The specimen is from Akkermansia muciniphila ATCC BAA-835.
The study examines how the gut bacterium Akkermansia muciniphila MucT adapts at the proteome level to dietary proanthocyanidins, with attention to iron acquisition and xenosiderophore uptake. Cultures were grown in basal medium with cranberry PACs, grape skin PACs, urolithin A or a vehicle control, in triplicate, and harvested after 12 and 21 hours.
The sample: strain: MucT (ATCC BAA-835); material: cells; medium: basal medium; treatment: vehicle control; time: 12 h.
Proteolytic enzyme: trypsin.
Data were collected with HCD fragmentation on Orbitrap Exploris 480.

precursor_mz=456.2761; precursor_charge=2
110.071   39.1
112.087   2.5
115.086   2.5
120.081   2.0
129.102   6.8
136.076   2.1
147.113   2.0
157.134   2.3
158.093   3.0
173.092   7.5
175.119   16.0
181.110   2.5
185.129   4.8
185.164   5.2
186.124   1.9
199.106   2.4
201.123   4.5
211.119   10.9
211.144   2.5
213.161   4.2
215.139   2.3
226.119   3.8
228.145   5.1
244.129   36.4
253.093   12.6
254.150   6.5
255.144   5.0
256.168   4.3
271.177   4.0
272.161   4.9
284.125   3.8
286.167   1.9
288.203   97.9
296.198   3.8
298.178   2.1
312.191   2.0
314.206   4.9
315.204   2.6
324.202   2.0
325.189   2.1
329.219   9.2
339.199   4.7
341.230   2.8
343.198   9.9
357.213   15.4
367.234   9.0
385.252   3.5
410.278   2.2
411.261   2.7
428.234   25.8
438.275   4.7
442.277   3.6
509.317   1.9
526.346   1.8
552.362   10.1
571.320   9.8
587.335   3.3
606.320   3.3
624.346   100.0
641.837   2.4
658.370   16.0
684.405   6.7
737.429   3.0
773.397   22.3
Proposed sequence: ARIPADIR
Est. probability: 0.99
Other contenders: none close
Elemental formula: C39H70N14O11 | Precursor error: +3.1 ppm | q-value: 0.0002 | Protein match: Uncharacterized protein (Amuc_2075, B2UPB3) | Position in protein: 97-104 | Measured neutral mass: 910.538 Da
Annotated peaks: 175.119 [y1] | 288.203 [y2] | 571.320 [y5] | 286.167 [y5++] | 684.405 [y6] | 228.145 [b2] | 341.230 [b3] | 509.317 [b5] | 624.346 [b6] | 737.429 [b7] | 158.093 [y1-NH3] | 271.177 [y2-NH3] | 211.119 [b2-NH3] | 324.202 [b3-NH3] | 211.144 [int. IP] | 284.125 [int. PAD] | 112.087 [R-NH3 immonium]